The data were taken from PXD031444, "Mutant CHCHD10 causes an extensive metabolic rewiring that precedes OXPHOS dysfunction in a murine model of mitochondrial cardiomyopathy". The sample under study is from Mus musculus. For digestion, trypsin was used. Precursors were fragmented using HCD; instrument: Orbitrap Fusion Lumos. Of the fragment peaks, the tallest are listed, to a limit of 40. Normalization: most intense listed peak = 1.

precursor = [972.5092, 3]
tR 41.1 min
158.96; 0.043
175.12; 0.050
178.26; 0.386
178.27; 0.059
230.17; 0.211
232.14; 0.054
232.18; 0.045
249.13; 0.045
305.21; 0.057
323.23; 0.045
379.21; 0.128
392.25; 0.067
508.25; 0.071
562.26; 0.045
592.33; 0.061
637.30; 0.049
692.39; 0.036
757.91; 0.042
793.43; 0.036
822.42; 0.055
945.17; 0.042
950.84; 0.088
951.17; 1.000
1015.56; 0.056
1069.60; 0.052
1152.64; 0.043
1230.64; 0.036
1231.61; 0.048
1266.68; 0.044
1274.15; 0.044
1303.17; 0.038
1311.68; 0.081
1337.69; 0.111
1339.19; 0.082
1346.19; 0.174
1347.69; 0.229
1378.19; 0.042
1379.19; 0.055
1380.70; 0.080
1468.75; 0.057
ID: (+304.21)-SAETEK(+304.21)EMANM(+15.99)K(+304.21)EEFGR, probability 90%; or (+304.21)-SAETEK(+304.21)EM(+15.99)ANMK(+304.21)EEFGR, probability 10%
The doubt is over which residue is modified.
PTMs: a TMTpro tag on the N-terminus, a TMTpro tag on K6, oxidation on M11 and a TMTpro tag on K12; Explained intensity: 48%; Bond coverage: 12 of 16; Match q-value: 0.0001; Protein: Myosin-6 (Myh6, Q02566)
Fragment ions for the first candidate:
175.12: y1
232.14: y2
305.21: cleaved tag
379.21: y3
392.25: b1
508.25: y4
592.33: b3
637.30: y5
692.39: b7++
757.91: b8++
793.43: b9++
822.42: b5
951.17: prec-CH4SO+++
1069.60: y6
1152.64: y7-CH4SO
1266.68: y8-CH4SO
1468.75: y10-CH4SO